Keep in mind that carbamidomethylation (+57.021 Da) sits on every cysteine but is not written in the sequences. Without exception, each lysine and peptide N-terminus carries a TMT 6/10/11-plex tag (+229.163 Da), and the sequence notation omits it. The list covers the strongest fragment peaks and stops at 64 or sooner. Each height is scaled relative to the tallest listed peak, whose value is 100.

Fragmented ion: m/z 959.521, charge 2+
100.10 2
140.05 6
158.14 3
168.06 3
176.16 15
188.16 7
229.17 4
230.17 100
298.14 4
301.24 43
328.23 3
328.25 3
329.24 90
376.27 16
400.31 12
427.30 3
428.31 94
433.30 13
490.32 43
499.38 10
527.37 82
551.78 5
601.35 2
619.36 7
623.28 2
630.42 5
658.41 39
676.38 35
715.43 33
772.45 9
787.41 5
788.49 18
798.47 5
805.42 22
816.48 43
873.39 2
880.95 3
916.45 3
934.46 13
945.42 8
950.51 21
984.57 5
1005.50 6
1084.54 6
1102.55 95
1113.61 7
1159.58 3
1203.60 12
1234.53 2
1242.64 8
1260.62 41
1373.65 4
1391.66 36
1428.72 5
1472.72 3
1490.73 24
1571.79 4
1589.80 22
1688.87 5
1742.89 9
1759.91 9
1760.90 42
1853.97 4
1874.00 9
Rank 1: VVVMGTPAEEGEGGK, probability 0.99
Modifications: only the fixed ones | Formula: C77[13C]8H142N18[15N]2O27S | Calculated monoisotopic mass: 1917.0283 Da | Source protein: Peptidase M20 domain-containing protein 2 (NEMVEDRAFT_v1g227851, A7RFH7) | Precursor neutral mass: 1917.027 Da | Order not shown by the fragments: none
Assignments:
y1: 376.27
y2: 433.30
y3: 490.32
y4: 619.36
y5: 676.38
y6: 805.42
y7: 934.46
y8: 1005.50
y9: 1102.55
y9^2: 551.78
y10: 1203.60
y11: 1260.62
y12: 1391.66
y13: 1490.73
y14: 1589.80
b1: 329.24
b2: 428.31
b3: 527.37
b4: 658.41
b5: 715.43
b6: 816.48
b8: 984.57
b9: 1113.61
b12: 1428.72
y4-18: 601.35
y6-18: 787.41
y7-18: 916.45
y9-18: 1084.54
y12-18: 1373.65
y13-18: 1472.72
y14-18: 1571.79
b6-18: 798.47
a1: 301.24
a2: 400.31
a3: 499.38
a4: 630.42
a6: 788.49
precursor-18^2: 950.51
int PAE: 298.14
cleaved tag: 230.17

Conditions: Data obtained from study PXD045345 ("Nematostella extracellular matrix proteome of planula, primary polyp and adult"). The biological material was derived from Nematostella vectensis. The enzyme used for digestion was trypsin. The mass spectrometer used for acquisition was Q Exactive.